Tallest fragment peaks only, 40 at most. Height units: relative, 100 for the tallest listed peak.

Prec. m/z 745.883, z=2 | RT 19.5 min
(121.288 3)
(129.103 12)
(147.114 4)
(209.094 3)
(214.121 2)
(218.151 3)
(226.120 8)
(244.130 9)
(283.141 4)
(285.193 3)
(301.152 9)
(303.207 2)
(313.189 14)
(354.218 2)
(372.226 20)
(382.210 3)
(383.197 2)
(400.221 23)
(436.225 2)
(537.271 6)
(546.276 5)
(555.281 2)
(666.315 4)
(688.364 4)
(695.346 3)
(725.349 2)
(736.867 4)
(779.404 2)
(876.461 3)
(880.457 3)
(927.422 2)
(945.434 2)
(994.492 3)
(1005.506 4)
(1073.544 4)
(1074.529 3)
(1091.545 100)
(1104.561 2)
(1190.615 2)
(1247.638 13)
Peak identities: 147.114 (y1), 218.151 (y2), 436.225 (y4), 537.271 (y5), 666.315 (y6), 779.404 (y7), 880.457 (y8), 994.492 (y9), 1091.545 (y10), 546.276 (y10 2+), 1190.615 (y11), 1247.638 (y12), 688.364 (y13 2+), 244.130 (b2), 301.152 (b3), 400.221 (b4), 129.103 (y1-H2O), 1073.544 (y10-H2O), 1074.529 (y10-NH3), 226.120 (b2-H2O), 283.141 (b3-H2O), 382.210 (b4-H2O), 383.197 (b4-NH3), 695.346 (b7-NH3), 372.226 (a4), 285.193 (int KGV), 555.281 (int PNTLE)
Ranked matches:
1. DKGVPNTLETSMAK	0.99
Monoisotopic mass: 1489.7446 Da
Explained intensity: 85%
Bond coverage: 12 of 13
Order taken from the database: S11-M12

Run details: Material from Desulfofundulus sp. TPOSR was analysed. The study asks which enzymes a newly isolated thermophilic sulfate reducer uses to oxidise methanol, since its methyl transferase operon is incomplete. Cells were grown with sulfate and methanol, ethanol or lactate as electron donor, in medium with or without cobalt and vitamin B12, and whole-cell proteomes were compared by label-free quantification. Recorded for this sample: strain: TPOSR (DSM 110707); genome: GCF_011393055.1; material: cells; treatment: lactate (20 mM) as electron donor; time: mid-exponential phase. Proteins were cut into peptides with trypsin. Instrument: Orbitrap Exploris 480 (fragmentation by HCD).